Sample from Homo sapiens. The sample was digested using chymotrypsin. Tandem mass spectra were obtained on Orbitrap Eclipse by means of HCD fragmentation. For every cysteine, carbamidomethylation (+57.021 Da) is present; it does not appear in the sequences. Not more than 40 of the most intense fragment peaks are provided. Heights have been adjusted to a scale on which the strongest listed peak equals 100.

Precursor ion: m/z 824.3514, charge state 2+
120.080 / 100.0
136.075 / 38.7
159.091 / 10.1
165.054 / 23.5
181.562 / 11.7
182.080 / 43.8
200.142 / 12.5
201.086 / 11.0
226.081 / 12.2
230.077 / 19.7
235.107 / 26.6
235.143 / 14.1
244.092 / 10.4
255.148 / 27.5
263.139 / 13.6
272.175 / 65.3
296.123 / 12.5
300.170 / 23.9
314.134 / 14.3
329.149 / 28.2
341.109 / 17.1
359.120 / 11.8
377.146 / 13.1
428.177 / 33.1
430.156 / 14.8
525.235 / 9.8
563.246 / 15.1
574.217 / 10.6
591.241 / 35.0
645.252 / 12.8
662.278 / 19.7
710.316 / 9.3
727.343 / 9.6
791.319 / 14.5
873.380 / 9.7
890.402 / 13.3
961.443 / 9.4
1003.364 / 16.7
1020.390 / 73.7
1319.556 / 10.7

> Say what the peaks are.
120.08: F immonium; 136.08: Y immonium; 159.09: W immonium; 182.08: y1+; 201.09: internal-AE; 226.08: internal-EN-H2O; 230.08: internal-ND; 235.11: internal-YA; 244.09: internal-EN; 272.18: a2+; 296.12: internal-PSE-H2O; 300.17: b2+; 314.13: internal-PSE; 329.15: y2+; 341.11: internal-END-H2O; 359.12: internal-END; 377.15: internal-NDF; 428.18: internal-PSEN; 430.16: internal-AEND; 591.24: internal-PSENY; 662.28: internal-PSENYA; 710.32: b6-NH3+; 727.34: b6+; 873.38: b7-NH3+; 890.40: b7+; 961.44: b8+; 1319.56: b11+

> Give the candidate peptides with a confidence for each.
  WLPSENYAENDFY, 99%

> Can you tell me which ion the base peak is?
The ion F immonium accounts for m/z 120.080: the immonium ion of phenylalanine.

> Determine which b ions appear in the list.
b2, b6, b7, b8 and b11.